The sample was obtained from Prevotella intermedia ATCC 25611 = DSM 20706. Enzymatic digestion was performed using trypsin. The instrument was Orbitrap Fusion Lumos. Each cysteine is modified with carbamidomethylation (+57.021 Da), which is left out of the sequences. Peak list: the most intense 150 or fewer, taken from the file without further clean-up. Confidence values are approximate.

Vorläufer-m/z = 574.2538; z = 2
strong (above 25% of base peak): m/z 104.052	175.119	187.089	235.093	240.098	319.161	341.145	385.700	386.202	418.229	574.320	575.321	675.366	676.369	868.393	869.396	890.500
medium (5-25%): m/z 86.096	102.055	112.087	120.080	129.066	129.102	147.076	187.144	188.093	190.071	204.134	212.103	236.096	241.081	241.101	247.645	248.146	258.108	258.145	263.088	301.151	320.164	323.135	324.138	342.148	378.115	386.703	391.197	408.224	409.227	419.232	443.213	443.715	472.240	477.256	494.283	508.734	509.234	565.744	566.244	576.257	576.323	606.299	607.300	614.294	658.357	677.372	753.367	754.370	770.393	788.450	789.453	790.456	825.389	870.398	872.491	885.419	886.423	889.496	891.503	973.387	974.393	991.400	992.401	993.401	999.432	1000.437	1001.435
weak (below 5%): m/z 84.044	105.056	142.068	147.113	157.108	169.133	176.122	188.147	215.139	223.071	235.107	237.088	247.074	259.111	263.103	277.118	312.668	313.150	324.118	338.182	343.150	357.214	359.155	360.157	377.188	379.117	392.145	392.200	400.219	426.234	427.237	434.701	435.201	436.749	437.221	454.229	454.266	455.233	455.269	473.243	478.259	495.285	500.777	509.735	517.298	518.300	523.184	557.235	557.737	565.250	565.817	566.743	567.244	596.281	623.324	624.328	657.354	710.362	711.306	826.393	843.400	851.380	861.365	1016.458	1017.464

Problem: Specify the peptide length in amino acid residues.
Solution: 8 residues long.

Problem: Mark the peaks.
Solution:
ion	m/z
y1	175.12
y3	494.28
y4	623.32
y5	770.39
y5 2+	385.70
y6	885.42
y6 2+	443.21
y7	1016.46
y7 2+	508.73
b2	263.09
b3	378.12
b7	973.39
y1-H2O	157.11
y3-NH3	477.26
y4-NH3	606.30
y5-NH3	753.37
y5-NH3 2+	377.19
y6-NH3	868.39
y6-NH3 2+	434.70
y7-NH3	999.43
a2	235.09
precursor-H2O 2+	565.25
precursor-NH3 2+	565.74
int. DFE	392.15
int. MDFE	523.18
int. FEYR	596.28
Imm-E-H2O	84.04
Imm-E	102.06
Imm-M	104.05
Imm-R-NH3	112.09
Imm-F	120.08
Imm-M M+1	105.06
y1 M+1	176.12
a2 M+1	236.10
b3 M+1	379.12
y5 2+ M+1	386.20
y5 2+ M+2	386.70
y6-NH3 2+ M+1	435.20
y6 2+ M+1	443.72
y3-NH3 M+1	478.26
y3 M+1	495.29
y7 2+ M+1	509.23
y7 2+ M+2	509.74
precursor-NH3 2+ M+1	566.24
precursor-NH3 2+ M+2	566.74
precursor-NH3 2+ M+3	567.24
y4-NH3 M+1	607.30
y4 M+1	624.33
y5-NH3 M+1	754.37
y6-NH3 M+1	869.40
y6-NH3 M+2	870.40
y6 M+1	886.42
y7-NH3 M+1	1000.44
y7-NH3 M+2	1001.44
y7 M+1	1017.46

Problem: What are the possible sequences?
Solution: MMDFEYRR (prob. 99%)

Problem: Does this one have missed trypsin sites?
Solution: The chain stayed uncut after R7, which makes 1.

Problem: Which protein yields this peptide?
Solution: BACON domain-containing protein (PIOMA14_I_1839, A0A0S3ULN6), residues 220 to 227; it is shared, with other genes numbering 13.

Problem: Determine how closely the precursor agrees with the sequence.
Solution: Against the calculated m/z of 574.2548, the error is -1.7 ppm.